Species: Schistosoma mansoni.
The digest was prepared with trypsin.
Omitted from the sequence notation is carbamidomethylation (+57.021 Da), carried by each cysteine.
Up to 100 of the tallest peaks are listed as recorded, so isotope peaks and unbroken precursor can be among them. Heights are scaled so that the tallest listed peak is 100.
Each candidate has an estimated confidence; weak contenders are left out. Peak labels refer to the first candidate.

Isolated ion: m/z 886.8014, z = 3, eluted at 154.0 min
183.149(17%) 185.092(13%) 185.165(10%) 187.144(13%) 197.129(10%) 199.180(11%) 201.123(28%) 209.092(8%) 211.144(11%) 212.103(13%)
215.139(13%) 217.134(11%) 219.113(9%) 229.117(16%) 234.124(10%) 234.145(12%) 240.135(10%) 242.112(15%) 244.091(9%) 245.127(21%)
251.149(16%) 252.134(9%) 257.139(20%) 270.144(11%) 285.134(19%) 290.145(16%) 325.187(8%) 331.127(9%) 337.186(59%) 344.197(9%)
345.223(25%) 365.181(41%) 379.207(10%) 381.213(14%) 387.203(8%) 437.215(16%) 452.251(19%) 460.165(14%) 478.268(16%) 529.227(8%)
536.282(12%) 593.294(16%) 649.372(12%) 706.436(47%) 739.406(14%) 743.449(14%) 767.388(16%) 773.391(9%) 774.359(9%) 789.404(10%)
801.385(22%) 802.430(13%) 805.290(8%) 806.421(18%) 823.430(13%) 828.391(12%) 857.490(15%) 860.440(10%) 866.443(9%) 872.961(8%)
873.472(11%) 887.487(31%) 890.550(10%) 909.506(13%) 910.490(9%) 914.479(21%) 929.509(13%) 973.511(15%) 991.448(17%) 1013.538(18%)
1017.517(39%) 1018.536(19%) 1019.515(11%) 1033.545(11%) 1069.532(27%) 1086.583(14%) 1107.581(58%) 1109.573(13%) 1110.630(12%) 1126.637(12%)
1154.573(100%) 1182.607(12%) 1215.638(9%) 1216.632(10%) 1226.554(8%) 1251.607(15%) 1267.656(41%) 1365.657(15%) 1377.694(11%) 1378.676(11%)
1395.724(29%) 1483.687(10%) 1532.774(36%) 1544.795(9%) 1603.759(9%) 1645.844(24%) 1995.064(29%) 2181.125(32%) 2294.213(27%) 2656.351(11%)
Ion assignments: 209.09 = b(2), 337.19 = a(4), 345.22 = y(3), 365.18 = b(4), 379.21 = int LHQ, 437.22 = int IDAH, 478.27 = b(5), 593.29 = b(6), 743.45 = y(7), 773.39 = a(8), 801.39 = b(8), 823.43 = y(14)(2+), 857.49 = y(8), 872.96 = y(15)(2+), 914.48 = b(9), 929.51 = y(16)(2+), 1013.54 = b(10), 1017.52 = y(9), 1033.55 = y(18)(2+), 1126.64 = b(11), 1154.57 = y(10), 1216.63 = y(22)-H2O(2+), 1267.66 = y(11), 1377.69 = y(12)-H2O, 1378.68 = y(12)-NH3, 1395.72 = y(12), 1532.77 = y(13), 1645.84 = y(14), 1995.06 = y(17), 2181.13 = y(19), 2294.21 = y(20)
First choice: [-17.0265]-QPGVIDAHLVLHQLHCNGVLEGIR (prob. 99%)
Modifications: cyclisation to pyroglutamate on the N-terminus; Theoretical neutral mass: 2657.3860 Da; Mass error: -1.4 ppm; Share of listed intensity explained: 43%; Backbone bonds with an ion: 16 of 23